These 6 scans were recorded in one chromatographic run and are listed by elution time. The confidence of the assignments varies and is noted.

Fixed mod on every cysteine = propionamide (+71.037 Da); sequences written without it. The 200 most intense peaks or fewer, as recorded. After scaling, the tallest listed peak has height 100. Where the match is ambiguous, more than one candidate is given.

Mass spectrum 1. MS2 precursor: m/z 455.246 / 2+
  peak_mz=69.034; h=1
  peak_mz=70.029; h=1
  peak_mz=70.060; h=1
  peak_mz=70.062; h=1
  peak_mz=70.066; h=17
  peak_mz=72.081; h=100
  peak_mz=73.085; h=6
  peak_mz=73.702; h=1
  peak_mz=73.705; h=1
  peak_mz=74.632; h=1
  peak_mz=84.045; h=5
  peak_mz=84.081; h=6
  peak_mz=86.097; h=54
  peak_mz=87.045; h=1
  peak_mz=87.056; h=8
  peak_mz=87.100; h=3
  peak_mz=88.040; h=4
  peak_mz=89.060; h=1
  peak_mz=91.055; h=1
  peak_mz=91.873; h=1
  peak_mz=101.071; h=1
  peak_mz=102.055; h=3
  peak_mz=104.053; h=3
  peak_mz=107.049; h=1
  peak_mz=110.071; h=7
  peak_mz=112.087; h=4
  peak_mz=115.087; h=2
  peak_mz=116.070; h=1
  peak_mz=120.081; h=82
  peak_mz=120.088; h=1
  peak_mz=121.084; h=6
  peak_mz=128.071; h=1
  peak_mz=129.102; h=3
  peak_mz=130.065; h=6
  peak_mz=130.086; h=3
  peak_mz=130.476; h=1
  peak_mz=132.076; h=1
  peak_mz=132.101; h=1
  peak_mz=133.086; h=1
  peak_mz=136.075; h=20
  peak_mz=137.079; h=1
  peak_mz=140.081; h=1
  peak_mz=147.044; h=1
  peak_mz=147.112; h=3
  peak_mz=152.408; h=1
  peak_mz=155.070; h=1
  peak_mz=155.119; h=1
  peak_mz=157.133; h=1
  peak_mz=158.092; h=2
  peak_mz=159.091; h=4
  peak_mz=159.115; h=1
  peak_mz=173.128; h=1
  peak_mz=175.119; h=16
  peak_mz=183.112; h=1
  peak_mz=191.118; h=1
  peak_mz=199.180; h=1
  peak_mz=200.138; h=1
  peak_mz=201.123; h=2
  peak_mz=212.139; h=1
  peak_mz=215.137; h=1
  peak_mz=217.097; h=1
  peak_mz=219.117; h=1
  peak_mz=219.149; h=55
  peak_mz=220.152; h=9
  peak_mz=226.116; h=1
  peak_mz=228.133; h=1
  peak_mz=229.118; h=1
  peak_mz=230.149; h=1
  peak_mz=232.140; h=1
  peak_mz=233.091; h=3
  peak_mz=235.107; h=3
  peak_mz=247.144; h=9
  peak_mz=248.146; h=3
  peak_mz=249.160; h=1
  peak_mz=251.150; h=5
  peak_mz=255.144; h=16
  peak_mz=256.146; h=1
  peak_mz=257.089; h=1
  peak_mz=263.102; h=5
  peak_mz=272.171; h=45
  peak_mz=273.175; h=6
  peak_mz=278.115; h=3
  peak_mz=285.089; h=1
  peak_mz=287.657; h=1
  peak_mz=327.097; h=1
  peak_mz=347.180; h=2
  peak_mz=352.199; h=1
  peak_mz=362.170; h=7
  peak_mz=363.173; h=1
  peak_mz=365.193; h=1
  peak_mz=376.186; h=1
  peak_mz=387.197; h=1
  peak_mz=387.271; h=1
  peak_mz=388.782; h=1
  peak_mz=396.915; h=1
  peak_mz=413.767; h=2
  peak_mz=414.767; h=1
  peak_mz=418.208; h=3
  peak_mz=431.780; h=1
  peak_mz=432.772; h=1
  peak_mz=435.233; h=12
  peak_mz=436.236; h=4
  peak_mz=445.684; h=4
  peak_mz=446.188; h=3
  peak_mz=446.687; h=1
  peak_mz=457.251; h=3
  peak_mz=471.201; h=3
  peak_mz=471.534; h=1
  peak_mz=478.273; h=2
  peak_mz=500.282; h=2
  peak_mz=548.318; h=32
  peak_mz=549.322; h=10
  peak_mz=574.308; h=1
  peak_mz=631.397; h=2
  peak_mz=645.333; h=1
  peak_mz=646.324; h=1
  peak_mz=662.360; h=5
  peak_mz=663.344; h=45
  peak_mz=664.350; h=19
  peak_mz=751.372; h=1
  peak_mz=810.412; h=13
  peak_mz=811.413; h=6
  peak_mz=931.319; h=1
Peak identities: 175.119: y1 +R; 272.171: y2 +P; 435.233: y3 +Y; 548.318: y4 +L; 663.344: y5 +N[Deamidated]; 810.412: y6 +F; 247.144: b2 +VF; 362.170: b3 +N[Deamidated]; 158.092: y1-NH3; 255.144: y2-NH3; 418.208: y3-NH3; 646.324: y5-NH3; 219.149: a2; 201.123: int N[Deamidated]L-CO; 229.118: int N[Deamidated]L; 235.107: int FN[Deamidated]-CO; 263.102: int FN[Deamidated]; 376.186: int FN[Deamidated]L; 70.066: imm. P; 72.081: imm. V; 86.097: imm. L/I; 112.087: imm. R-NH3; 120.081: imm. F; 136.075: imm. Y; 73.085: imm. V isotope; 87.100: imm. L/I isotope; 121.084: imm. F isotope; 137.079: imm. Y isotope; 220.152: a2 isotope; 248.146: b2 isotope; 256.146: y2-NH3 isotope; 273.175: y2 isotope; 363.173: b3 isotope; 436.236: y3 isotope; 549.322: y4 isotope; 664.350: y5 isotope; 811.413: y6 isotope
Best candidate: VFN[Deamidated]LYPR, probability 99%
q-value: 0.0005 | Organism: Homo sapiens | Neutral mass: 908.477 Da | Stretches of unproven order: none

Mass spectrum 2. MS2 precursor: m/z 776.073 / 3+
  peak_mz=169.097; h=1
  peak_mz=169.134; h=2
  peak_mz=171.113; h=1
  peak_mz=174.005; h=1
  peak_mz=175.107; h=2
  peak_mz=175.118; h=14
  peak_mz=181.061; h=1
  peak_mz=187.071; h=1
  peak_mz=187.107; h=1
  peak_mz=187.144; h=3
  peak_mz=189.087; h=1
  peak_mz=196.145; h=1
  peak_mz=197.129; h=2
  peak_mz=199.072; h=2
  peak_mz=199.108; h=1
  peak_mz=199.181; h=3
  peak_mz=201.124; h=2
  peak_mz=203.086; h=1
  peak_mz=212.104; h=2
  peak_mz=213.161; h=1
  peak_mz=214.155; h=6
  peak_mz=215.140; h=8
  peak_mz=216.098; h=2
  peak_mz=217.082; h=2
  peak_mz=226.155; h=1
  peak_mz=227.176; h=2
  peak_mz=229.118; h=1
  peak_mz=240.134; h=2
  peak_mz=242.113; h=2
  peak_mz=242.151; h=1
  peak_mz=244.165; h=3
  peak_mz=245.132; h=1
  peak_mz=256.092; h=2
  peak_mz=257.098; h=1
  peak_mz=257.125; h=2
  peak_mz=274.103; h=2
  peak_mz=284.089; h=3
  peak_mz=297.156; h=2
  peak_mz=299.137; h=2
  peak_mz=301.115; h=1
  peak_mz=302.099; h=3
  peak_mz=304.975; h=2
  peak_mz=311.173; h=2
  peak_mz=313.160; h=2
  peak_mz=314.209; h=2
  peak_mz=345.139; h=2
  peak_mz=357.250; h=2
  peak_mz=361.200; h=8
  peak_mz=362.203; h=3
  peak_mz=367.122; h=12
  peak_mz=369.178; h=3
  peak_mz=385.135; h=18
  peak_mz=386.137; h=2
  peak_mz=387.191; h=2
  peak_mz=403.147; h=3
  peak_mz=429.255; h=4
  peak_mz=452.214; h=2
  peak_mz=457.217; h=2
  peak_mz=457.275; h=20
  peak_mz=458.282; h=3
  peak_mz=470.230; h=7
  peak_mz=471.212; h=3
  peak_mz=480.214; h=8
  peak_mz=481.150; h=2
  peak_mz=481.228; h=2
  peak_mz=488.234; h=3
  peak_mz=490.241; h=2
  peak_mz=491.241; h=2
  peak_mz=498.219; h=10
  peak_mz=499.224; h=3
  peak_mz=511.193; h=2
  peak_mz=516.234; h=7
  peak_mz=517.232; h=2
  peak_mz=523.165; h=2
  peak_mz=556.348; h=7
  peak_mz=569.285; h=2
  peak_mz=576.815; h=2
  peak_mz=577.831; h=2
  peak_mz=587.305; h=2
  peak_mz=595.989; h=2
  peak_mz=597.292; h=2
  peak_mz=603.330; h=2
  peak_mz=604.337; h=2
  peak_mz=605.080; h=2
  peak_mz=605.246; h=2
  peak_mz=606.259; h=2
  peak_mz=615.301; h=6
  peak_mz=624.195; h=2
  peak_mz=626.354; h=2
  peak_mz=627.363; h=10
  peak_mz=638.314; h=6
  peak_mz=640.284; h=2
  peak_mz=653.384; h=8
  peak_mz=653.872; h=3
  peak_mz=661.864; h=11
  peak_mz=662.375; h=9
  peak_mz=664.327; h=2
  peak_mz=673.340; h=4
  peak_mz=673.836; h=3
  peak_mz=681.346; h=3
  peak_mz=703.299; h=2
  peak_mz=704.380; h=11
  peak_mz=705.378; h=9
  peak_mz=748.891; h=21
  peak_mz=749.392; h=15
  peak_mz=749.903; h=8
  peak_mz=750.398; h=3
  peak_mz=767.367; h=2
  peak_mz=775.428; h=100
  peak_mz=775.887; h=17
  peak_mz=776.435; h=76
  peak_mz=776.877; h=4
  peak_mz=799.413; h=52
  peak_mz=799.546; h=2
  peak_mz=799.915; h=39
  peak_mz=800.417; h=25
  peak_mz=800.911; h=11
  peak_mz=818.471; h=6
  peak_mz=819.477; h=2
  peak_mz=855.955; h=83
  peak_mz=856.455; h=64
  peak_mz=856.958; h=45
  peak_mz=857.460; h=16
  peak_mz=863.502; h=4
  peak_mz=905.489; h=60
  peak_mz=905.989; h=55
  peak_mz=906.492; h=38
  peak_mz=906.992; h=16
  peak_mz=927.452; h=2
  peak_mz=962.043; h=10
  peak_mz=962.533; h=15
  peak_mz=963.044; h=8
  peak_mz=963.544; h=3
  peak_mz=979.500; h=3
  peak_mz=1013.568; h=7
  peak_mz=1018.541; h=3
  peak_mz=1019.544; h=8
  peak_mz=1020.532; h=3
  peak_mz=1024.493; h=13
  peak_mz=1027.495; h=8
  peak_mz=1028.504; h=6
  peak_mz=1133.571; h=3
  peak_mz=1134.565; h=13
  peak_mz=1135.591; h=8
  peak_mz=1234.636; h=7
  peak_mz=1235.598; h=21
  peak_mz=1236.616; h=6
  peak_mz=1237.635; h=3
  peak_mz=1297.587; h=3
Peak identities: 175.118: y1 +R; 627.363: y5; 576.815: y10++; 626.354: y11++ +V; 661.864: y12++ +A; 748.891: y13++ +C; 799.413: y14++ +T; 855.955: y15++ +L; 905.489: y16++ +V; 962.043: y17++ +L; 187.071: b2 +EG; 302.099: b3 +D; 403.147: b4 +T; 516.234: b5 +L; 615.301: b6 +V; 863.502: y7-NH3; 1135.591: y10-NH3; 284.089: b3-H2O; 385.135: b4-H2O; 498.219: b5-H2O; 597.292: b6-H2O; 274.103: a3; 488.234: a5; 587.305: a6; 171.113: int AV; 187.144: int TL-CO; 189.087: int DT-CO; 197.129: int TL-H2O; 199.072: int DT-H2O; 201.124: int VT; 212.104: int NP; 213.161: int LV; 214.155: int QI-CO; 215.140: int TL; 217.082: int DT; 242.151: int QI; 314.209: int TLV; 387.191: int GDTL; 386.137: b4-H2O isotope; 499.224: b5-H2O isotope; 749.392: y13++ isotope; 799.915: y14++ isotope; 800.417: y14++ 2nd isotope; 856.455: y15++ isotope; 856.958: y15++ 2nd isotope; 857.460: y15++ 3rd isotope; 905.989: y16++ isotope; 906.492: y16++ 2nd isotope; 906.992: y16++ 3rd isotope
Best candidate: EGDTLVLTCAVTGNPRPNQIR as its M+1 isotope, probability 99%
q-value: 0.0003 | Organism: Homo sapiens | Neutral mass: 2325.197 Da (M+1 peak) | Stretches of unproven order: E1-G2, T12-R16, P17-I20

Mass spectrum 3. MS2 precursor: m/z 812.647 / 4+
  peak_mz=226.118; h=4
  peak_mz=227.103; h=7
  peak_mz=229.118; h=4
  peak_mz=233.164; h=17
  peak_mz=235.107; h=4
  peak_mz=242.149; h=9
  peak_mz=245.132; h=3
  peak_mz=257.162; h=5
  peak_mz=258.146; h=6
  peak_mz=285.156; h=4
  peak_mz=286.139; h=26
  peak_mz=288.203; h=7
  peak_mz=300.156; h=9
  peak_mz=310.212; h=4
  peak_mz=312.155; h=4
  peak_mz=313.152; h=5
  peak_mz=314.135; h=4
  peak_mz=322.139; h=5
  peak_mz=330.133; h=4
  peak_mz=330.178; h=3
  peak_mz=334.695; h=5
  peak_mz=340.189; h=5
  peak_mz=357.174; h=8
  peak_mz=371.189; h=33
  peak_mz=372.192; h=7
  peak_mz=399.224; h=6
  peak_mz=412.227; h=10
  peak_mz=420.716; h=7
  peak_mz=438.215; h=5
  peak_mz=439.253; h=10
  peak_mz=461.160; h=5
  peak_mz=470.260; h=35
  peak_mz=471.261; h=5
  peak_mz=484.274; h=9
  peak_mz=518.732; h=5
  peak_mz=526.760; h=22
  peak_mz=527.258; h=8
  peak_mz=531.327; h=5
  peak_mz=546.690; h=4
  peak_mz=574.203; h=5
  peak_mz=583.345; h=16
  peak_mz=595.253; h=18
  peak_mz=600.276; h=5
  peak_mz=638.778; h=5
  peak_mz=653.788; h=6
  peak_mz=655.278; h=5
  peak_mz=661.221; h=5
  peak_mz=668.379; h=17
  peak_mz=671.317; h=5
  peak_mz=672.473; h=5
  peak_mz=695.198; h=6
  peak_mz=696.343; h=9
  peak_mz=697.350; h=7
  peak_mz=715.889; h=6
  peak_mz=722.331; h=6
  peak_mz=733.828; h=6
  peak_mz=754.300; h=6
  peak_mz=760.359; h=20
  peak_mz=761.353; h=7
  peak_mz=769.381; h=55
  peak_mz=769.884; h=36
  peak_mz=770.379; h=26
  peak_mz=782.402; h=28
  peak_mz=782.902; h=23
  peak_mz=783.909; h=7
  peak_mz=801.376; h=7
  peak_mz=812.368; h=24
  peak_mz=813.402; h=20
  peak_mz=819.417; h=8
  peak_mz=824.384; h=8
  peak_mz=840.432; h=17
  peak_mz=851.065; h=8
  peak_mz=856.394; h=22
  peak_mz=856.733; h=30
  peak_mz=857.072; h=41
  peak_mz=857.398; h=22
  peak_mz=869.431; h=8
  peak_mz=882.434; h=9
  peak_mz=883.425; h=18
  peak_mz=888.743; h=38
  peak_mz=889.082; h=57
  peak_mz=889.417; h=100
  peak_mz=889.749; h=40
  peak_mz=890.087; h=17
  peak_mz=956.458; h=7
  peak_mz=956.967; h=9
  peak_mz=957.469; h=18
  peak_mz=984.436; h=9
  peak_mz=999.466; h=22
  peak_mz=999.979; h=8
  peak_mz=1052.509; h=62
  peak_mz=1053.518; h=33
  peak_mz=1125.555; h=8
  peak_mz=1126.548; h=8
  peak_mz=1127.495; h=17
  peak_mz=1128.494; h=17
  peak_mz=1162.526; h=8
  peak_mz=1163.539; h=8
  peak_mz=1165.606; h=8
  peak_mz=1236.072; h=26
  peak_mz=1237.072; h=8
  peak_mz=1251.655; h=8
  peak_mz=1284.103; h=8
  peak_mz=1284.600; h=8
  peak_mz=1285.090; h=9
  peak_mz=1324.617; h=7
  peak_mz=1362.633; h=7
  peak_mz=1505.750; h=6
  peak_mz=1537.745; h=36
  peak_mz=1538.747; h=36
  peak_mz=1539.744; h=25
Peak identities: 412.227: y3 +HQK; 696.343: y5 +FH; 882.434: y6 +W; 1125.555: y8 +DK; 1537.745: y12; 769.381: y12++; 869.431: y14++ +TV; 956.458: y15++ +C; 1284.103: y21++; 856.394: y21+++; 888.743: y22+++ +P; 399.224: b4; 470.260: b5 +A; 583.345: b6 +L; 257.162: y2-H2O; 258.146: y2-NH3; 760.359: y12-H2O++; 286.139: int VDA; 300.156: int DAL; 314.135: int PTD; 595.253: int PPPCE; 471.261: b5 isotope; 697.350: y5 isotope; 769.884: y12++ isotope; 770.379: y12++ 2nd isotope; 856.733: y21+++ isotope; 857.072: y21+++ 2nd isotope; 889.082: y22+++ isotope; 889.417: y22+++ 2nd isotope; 889.749: y22+++ 3rd isotope; 956.967: y15++ isotope; 957.469: y15++ 2nd isotope; 1126.548: y8 isotope; 1284.600: y21++ isotope; 1538.747: y12 isotope; 1539.744: y12 2nd isotope
Best candidate: AIVDALPPPCESACTVPTDVDKWFHHQK as its M+1 isotope, probability 90%
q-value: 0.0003 | Organism: Homo sapiens | Neutral mass: 3246.559 Da (M+1 peak) | Stretches of unproven order: A1-D4, P8-A13, T15-V16, P17-V20, D21-K22, F24-H25, H26-K28

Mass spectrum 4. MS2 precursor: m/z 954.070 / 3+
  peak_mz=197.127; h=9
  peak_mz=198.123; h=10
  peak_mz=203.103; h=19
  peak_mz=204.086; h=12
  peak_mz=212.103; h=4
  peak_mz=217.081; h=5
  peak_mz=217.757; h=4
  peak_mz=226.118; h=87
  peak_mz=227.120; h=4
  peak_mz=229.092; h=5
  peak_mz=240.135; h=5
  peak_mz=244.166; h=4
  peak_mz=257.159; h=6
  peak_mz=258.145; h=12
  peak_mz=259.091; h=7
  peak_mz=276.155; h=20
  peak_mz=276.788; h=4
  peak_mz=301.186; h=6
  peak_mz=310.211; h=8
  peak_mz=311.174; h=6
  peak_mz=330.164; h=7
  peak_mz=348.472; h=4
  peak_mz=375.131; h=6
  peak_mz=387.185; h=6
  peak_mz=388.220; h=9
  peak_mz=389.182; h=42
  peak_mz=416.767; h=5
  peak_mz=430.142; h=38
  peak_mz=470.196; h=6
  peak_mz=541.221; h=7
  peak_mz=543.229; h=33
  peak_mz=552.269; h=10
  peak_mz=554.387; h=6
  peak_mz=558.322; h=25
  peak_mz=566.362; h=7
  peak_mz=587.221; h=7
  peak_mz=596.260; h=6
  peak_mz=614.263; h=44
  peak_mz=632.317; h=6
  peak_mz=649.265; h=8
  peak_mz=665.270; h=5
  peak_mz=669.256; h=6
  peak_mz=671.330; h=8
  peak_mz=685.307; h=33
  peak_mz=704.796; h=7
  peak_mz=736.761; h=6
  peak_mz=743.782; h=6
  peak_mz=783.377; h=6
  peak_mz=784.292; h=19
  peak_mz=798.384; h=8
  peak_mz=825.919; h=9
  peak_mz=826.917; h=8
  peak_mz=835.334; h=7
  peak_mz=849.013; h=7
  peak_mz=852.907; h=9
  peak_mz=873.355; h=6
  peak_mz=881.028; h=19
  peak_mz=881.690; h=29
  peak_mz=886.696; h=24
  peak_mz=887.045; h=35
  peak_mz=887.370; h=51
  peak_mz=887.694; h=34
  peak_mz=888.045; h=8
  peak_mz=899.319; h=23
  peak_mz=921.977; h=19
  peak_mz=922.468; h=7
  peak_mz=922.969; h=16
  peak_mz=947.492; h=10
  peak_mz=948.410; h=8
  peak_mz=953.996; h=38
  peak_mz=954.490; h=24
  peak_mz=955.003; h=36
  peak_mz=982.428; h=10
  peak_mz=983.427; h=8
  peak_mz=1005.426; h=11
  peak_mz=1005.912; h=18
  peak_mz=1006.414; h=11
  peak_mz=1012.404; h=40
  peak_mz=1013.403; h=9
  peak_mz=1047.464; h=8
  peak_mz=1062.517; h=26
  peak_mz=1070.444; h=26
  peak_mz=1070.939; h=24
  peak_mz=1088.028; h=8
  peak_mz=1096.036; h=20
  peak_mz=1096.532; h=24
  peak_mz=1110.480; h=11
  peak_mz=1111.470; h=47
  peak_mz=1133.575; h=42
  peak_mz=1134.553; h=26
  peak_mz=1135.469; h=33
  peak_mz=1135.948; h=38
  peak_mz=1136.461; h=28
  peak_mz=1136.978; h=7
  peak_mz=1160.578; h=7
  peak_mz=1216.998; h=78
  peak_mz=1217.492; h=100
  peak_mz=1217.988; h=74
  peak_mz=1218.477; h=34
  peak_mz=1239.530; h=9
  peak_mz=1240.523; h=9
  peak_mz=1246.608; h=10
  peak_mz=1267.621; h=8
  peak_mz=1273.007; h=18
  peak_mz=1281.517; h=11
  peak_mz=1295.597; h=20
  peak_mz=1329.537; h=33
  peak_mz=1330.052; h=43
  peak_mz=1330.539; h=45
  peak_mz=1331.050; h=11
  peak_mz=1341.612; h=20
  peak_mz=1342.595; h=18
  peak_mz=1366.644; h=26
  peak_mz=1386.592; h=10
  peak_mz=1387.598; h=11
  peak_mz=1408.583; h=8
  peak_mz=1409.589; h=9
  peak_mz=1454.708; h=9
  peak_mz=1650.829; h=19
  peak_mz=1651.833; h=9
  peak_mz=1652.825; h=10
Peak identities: 276.155: y2 +EK; 552.269: y4 +FE; 982.428: y7 +CQQ; 1110.480: y8 +Q; 1239.530: y9 +E; 1386.592: y10 +F; 948.410: y14++; 1005.426: y15++ +N; 1135.469: y17++ +ME; 1216.998: y18++ +Y; 1329.537: y20++ +PQ; 886.696: y20+++; 203.103: b2 +TT; 258.145: y2-H2O; 387.185: y3-H2O; 983.427: y7 isotope; 1217.492: y18++ isotope; 1217.988: y18++ 2nd isotope; 1240.523: y9 isotope; 1387.598: y10 isotope
Best candidate: TTPQYMENMEQVFEQCQQFEEK and a sodium ion in place of a proton (+21.982 Da), position not fixed by the fragments, probability 90%
Organism: Homo sapiens | Neutral mass: 2859.188 Da

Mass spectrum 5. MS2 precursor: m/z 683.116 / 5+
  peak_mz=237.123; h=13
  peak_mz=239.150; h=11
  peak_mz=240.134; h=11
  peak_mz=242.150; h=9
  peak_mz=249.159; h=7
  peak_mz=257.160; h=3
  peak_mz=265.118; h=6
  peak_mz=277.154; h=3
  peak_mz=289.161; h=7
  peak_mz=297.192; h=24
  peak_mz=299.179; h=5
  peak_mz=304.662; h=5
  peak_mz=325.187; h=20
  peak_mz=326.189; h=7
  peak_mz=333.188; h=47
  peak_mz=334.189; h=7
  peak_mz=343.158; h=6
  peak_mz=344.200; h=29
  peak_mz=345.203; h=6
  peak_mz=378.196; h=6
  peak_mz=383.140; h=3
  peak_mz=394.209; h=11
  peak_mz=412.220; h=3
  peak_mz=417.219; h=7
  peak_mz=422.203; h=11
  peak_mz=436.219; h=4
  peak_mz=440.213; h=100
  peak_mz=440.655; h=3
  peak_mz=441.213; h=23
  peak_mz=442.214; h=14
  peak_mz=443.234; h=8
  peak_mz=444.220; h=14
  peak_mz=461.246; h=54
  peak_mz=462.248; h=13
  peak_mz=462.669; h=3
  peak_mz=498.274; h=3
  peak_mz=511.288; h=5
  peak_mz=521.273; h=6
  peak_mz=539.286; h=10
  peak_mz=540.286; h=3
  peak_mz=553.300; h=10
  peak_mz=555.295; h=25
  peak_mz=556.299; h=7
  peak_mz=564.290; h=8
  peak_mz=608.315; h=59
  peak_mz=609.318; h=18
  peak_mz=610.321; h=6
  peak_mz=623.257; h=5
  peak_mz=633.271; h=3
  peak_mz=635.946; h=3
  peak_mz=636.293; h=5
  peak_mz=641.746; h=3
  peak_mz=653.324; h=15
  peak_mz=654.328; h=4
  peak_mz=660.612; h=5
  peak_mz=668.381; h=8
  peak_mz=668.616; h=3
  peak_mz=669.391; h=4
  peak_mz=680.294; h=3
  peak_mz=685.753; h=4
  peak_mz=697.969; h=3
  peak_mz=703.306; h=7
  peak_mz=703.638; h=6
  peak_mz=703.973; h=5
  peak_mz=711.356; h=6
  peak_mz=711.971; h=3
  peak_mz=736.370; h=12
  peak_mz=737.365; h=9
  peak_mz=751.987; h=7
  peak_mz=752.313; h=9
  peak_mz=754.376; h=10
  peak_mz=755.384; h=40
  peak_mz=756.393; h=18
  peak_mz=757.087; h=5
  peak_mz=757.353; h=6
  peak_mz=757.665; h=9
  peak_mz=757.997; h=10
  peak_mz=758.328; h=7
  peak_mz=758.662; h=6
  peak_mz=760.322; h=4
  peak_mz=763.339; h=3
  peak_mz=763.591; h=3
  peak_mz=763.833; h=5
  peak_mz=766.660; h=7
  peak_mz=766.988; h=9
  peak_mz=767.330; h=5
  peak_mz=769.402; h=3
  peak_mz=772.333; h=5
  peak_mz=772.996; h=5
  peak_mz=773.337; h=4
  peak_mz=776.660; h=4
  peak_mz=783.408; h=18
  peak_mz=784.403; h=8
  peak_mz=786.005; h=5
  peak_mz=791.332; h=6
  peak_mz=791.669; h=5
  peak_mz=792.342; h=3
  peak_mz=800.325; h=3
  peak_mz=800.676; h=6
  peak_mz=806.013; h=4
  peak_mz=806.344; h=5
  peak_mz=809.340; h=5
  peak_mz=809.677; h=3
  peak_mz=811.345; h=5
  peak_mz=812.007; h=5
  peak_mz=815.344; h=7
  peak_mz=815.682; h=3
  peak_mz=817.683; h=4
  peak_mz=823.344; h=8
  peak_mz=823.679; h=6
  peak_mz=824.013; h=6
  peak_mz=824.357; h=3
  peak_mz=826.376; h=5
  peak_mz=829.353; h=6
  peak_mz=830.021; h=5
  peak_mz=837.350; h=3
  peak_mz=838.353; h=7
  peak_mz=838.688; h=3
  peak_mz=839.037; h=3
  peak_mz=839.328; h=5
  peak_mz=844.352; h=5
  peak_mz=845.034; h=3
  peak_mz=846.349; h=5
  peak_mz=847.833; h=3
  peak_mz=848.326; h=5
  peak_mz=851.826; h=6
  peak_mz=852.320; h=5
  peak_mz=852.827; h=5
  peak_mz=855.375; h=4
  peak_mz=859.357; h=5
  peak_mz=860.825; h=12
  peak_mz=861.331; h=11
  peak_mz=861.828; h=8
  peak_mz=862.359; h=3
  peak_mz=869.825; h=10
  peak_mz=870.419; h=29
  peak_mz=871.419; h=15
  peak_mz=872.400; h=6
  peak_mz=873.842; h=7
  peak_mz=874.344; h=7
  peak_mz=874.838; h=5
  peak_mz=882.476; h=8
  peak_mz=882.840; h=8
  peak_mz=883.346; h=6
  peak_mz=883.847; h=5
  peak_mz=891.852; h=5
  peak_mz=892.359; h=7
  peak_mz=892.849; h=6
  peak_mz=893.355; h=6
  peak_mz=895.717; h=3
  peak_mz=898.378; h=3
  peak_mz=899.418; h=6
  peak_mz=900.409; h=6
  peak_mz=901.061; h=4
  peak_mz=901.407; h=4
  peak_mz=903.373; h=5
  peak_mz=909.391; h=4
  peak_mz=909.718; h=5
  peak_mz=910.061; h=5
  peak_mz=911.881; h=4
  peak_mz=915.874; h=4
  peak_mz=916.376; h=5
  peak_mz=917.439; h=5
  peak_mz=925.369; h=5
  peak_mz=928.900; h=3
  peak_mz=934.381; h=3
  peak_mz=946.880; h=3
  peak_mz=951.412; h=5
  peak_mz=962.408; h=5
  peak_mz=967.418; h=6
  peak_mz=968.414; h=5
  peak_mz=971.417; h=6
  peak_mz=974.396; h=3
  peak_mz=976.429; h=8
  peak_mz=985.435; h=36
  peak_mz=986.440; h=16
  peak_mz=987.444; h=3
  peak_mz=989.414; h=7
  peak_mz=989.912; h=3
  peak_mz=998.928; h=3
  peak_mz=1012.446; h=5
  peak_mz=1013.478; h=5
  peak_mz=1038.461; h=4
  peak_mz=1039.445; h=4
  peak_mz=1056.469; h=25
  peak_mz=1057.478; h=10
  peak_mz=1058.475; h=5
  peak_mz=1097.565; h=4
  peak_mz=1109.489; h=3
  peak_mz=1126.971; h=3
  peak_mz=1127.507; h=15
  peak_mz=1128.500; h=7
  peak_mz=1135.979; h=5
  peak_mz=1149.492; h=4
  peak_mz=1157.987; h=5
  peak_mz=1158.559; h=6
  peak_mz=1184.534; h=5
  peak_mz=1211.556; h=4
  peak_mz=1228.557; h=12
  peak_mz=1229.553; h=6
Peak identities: -
Best candidate: no peptide assigned
Neutral mass: 3410.544 Da

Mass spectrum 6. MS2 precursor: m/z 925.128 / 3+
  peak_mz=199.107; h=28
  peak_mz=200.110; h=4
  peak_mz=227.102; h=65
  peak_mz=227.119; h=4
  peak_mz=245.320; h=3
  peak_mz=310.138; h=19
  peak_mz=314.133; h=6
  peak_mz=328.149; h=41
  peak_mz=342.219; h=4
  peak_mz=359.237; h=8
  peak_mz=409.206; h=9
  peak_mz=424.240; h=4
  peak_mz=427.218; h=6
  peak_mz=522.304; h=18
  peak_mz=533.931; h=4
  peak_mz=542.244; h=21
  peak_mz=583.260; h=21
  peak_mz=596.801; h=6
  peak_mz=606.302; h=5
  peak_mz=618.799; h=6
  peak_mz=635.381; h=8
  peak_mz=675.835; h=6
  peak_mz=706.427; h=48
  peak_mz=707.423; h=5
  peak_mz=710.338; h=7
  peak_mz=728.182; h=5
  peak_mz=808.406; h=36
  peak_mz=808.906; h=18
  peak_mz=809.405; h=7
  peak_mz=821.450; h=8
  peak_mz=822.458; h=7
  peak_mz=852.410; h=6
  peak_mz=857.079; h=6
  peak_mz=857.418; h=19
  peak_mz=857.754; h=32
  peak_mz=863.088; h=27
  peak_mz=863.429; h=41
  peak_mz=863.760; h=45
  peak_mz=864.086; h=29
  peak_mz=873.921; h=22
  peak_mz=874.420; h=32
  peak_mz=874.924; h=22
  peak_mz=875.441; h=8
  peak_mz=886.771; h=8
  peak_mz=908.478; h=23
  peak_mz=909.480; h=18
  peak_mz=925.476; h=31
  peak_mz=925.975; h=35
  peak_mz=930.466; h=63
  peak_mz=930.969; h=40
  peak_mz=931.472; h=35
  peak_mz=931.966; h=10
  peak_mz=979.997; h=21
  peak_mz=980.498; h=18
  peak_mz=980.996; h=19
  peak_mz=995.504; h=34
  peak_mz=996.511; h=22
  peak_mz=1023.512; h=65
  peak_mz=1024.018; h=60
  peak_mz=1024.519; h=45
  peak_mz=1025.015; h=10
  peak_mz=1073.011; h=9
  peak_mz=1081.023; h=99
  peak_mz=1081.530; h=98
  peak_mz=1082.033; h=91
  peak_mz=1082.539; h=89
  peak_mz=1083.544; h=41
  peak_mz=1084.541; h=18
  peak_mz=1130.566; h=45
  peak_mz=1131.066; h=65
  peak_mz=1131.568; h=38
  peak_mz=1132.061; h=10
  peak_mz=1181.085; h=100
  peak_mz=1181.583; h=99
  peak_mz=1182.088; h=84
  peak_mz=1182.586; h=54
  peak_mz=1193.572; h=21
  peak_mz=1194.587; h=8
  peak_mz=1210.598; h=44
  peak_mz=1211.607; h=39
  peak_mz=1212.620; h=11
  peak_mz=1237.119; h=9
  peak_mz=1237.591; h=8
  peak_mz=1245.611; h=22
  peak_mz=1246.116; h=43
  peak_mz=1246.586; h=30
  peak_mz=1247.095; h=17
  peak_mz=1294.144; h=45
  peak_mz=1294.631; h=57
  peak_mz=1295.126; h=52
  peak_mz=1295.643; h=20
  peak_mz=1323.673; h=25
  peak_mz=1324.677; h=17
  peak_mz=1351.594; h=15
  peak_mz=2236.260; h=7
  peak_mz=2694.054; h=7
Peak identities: -
Best candidate: not identified
Neutral mass: 2772.362 Da

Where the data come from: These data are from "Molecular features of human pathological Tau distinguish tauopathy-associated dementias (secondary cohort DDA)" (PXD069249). The origin of the sample is Homo sapiens. Brain homogenised, sarkosyl-insoluble fraction isolated, FASP digestion with trypsin, C18 desalting; nanoLC (120 min gradient, C18) on Q Exactive, label-free DDA with HCD. The proteins were cleaved with trypsin. Acquired on Q Exactive HF with HCD.